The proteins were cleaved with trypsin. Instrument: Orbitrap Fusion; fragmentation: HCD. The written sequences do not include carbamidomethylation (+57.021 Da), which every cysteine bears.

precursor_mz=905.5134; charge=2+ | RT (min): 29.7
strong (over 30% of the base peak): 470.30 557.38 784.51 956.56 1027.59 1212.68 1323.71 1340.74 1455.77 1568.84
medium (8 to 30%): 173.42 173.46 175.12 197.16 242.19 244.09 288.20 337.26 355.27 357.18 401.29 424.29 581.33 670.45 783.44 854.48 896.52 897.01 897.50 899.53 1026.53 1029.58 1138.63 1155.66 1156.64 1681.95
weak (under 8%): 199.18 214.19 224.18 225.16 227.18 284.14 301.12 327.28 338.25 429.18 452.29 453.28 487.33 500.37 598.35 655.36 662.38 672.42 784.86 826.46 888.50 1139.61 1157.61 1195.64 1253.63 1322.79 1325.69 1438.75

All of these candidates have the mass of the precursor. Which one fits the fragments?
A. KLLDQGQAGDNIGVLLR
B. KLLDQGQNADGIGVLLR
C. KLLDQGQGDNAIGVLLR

Best fit: A
Matches (b and y ions) = 22 for A, 20 for B and 19 for C.

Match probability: 99%
Assignments:
175.12 → y1+
199.18 → int(LL-CO)
214.19 → a2+
224.18 → b2-H2O+
225.16 → b2-NH3+
227.18 → int(LL)
242.19 → b2+
244.09 → int(DQ)
288.20 → y2+
301.12 → int(DQG)
327.28 → a3+
337.26 → b3-H2O+
338.25 → b3-NH3+
355.27 → b3+
401.29 → y3+
429.18 → int(DQGQ)
452.29 → b4-H2O+
453.28 → b4-NH3+
470.30 → b4+
500.37 → y4+
557.38 → y5+
581.33 → b5-NH3+
598.35 → b5+
783.44 → b7+
784.51 → y7+
854.48 → b8+
896.52 → prec-H2O++
897.01 → prec-NH3++
899.53 → y8+
956.56 → y9+
1026.53 → b10+
1027.59 → y10+
1138.63 → y11-NH3+
1155.66 → y11+
1195.64 → y12-NH3+
1212.68 → y12+
1323.71 → y13-NH3+
1340.74 → y13+
1438.75 → y14-NH3+
1455.77 → y14+
1568.84 → y15+
1681.95 → y16+